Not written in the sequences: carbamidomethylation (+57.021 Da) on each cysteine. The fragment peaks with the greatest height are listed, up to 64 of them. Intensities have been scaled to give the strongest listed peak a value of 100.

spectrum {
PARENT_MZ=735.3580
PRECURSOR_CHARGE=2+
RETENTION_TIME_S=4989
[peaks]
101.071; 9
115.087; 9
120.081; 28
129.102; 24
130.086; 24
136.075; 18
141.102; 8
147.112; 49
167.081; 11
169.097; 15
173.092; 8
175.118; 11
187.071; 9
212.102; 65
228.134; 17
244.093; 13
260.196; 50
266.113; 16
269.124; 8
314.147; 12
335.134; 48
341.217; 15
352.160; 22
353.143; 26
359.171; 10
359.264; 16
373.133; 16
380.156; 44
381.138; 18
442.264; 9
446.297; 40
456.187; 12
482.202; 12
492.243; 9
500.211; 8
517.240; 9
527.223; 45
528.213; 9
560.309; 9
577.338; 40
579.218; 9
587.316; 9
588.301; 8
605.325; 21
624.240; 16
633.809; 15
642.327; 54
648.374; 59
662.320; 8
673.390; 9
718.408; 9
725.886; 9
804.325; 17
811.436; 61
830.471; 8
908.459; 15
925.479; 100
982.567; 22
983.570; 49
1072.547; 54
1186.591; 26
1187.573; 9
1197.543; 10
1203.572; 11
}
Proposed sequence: EGPNFNYAMSVLK, secure, 99%
Modifications: none
Precursor error: -0.4 ppm
Taxon: Marchantia polymorpha
Precursor neutral mass: 1468.701 Da
Ion assignments:
  925.479 y8
  212.102 PN internal
  811.436 y7
  648.374 y6
  1072.547 y9
  642.327 y11++
  260.196 y2
  147.112 y1
  527.223 b5-H2O
  380.156 b4-H2O
  446.297 y4
  577.338 y5
  120.081 Imm-F
  1186.591 y10
  130.086 y1-NH3
  129.102 y1-H2O
  381.138 b4-NH3
  136.075 Imm-Y
  804.325 b7-H2O
  266.113 b3-H2O
  359.264 y3
  633.809 y11-NH3++
  908.459 y8-NH3
  359.171 PNF internal
  560.309 y5-NH3
  187.071 b2
  528.213 b5-NH3
  269.124 GPN internal
  662.320 y12-NH3++

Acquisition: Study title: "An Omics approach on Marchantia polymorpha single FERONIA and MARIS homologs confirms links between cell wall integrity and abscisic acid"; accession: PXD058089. The sample material stems from Marchantia polymorpha. Enzymatic digestion was performed using trypsin. Fragmentation was carried out by HCD, with Q Exactive Plus as the instrument.